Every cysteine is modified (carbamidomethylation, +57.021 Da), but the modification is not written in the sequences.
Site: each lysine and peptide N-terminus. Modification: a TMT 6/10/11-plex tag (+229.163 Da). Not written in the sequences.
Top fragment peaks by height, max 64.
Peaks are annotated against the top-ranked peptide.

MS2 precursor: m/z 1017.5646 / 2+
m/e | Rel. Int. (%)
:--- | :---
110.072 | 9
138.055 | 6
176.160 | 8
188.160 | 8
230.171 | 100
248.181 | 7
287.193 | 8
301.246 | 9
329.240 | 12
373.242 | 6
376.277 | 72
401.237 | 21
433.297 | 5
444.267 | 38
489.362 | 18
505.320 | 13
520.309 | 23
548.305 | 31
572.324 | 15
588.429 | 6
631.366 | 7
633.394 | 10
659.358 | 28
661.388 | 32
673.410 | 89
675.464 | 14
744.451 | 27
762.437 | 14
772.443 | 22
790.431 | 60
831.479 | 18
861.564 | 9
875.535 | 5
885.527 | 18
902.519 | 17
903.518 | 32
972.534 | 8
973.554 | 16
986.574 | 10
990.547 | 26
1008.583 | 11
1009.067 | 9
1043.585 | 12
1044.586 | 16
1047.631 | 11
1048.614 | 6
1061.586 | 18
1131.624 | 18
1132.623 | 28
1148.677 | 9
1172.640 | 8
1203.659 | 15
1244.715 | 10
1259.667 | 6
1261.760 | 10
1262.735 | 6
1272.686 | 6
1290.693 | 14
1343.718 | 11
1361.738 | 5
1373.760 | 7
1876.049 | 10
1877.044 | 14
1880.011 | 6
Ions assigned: y1 at 376.277 | y2 at 505.320 | y4 at 673.410 | y5 at 744.451 | y6 at 831.479 | y7 at 902.519 | y8 at 973.554 | y9 at 1044.586 | y10 at 1131.624 | y11 at 1244.715 | y12 at 1373.760 | b1 at 287.193 | b2 at 401.237 | b3 at 548.305 | b4 at 661.388 | b5 at 790.431 | b6 at 903.518 | b7 at 990.547 | b8 at 1061.586 | b9 at 1132.623 | b10 at 1203.659 | b11 at 1290.693 | b12 at 1361.738 | b7-H2O at 972.534 | b8-H2O at 1043.585 | b11-H2O at 1272.686 | b12-H2O at 1343.718 | a2 at 373.242 | a3 at 520.309 | a4 at 633.394 | a5 at 762.437 | tag ion at 230.171
Candidate peptides:
#1 GNFLELSAAASAPAEK [90%]
PTMs: only the fixed ones | Elemental formula: C85[13C]8H150N20[15N]2O28 | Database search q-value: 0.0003 | From protein: von Willebrand factor A domain-containing protein 1 (VWA1, Q6PCB0) | Residues: 173-188 | Organism: Homo sapiens | Observed mass: 2033.115 Da | Residues whose order the peaks leave open: P13-A14

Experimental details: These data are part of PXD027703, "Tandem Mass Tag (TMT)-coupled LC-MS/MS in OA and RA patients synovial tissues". The sample derives from Homo sapiens. Peptides were generated by digestion with trypsin. Note that the data were acquired on Q Exactive with HCD fragmentation.